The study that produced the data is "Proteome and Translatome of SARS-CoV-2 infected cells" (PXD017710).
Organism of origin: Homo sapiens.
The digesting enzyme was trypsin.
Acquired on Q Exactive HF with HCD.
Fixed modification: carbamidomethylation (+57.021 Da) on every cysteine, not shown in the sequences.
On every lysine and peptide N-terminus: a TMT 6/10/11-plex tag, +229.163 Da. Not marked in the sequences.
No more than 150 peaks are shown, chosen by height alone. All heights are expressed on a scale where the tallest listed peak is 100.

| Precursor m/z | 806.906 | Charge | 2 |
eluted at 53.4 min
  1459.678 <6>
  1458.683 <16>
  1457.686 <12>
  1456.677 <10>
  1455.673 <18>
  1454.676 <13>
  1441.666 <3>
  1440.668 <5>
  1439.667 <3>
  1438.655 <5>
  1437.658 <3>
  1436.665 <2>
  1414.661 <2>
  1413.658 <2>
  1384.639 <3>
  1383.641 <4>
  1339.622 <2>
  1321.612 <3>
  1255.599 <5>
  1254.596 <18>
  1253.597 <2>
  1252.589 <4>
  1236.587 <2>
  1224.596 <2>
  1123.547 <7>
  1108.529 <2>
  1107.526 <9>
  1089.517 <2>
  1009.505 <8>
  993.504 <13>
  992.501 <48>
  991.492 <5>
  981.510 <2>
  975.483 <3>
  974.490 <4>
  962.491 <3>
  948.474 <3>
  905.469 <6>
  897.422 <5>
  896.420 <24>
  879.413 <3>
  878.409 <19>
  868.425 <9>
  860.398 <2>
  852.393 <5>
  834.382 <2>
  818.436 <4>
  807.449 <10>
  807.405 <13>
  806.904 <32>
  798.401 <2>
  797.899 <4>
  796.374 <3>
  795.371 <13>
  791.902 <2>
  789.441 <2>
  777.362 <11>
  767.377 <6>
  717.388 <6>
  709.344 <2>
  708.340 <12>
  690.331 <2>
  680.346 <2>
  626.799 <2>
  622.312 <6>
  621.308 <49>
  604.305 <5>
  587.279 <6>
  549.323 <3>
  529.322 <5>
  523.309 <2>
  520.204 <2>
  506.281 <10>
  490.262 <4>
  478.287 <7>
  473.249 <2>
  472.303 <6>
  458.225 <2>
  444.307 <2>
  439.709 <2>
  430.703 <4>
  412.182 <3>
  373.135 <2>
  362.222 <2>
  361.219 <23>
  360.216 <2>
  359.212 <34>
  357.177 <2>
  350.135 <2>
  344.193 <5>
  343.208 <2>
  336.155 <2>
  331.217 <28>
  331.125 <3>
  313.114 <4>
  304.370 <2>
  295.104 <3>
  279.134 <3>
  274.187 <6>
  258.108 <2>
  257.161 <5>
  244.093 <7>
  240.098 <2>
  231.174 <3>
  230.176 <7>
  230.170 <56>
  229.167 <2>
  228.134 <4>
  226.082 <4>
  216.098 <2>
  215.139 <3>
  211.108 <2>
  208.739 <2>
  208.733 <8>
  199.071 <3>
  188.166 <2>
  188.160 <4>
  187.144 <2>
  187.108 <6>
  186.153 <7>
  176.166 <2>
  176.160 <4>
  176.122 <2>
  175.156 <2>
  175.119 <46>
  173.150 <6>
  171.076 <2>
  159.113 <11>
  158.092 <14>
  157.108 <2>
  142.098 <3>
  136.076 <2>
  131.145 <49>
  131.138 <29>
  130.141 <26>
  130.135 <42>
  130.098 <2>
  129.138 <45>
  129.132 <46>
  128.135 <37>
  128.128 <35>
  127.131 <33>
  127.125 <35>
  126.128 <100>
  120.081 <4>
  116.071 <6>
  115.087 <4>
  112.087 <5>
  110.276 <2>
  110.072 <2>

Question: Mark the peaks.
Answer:
175.119,y1 +R
274.187,y2 +V
361.219,y3 +S
490.262,y4 +E
604.305,y5 +N
717.388,y6 +L
818.436,y7 +T
905.469,y8 +S
992.501,y9 +S
1107.526,y10 +D
1254.596,y11 +F
359.212,b1 +E
506.281,b2 +F
621.308,b3 +D
708.340,b4 +S
795.371,b5 +S
896.420,b6 +T
1009.505,b7 +L
1123.547,b8 +N
1252.589,b9 +E
1339.622,b10 +S
157.108,y1-H2O
158.092,y1-NH3
257.161,y2-NH3
343.208,y3-H2O
344.193,y3-NH3
587.279,y5-NH3
974.490,y9-H2O
1089.517,y10-H2O
1236.587,y11-H2O
690.331,b4-H2O
777.362,b5-H2O
878.409,b6-H2O
991.492,b7-H2O
1321.612,b10-H2O
331.217,a1
478.287,a2
680.346,a4
767.377,a5
868.425,a6
981.510,a7
1224.596,a9
797.899,p-H2O(2+)
806.904,p(2+)
159.113,int SV-CO
187.108,int SV
187.144,int TL-CO
215.139,int TL
216.098,int NE-CO
226.082,int NE-H2O
228.134,int LN
244.093,int NE
313.114,int NES-H2O
331.125,int NES
350.135,int FDS
357.177,int LNE
458.225,int TLNE
112.087,immonium R-NH3
120.081,immonium F
230.170,intact tag
126.128,reporter ion
127.125,reporter ion
127.131,reporter ion
128.128,reporter ion
128.135,reporter ion
129.132,reporter ion
129.138,reporter ion
130.135,reporter ion
130.141,reporter ion
131.138,reporter ion
131.145,reporter ion
176.122,y1 M+1
231.174,intact tag M+1
360.216,b1 M+1
362.222,y3 M+1
622.312,b3 M+1
709.344,b4 M+1
796.374,b5 M+1
798.401,p-H2O(2+) M+1
807.405,p(2+) M+1
879.413,b6-H2O M+1
897.422,b6 M+1
993.504,y9 M+1
1108.529,y10 M+1
1253.597,b9 M+1
1255.599,y11 M+1

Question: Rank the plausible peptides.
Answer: EFDSSTLNESVR
Confidence: high, 99%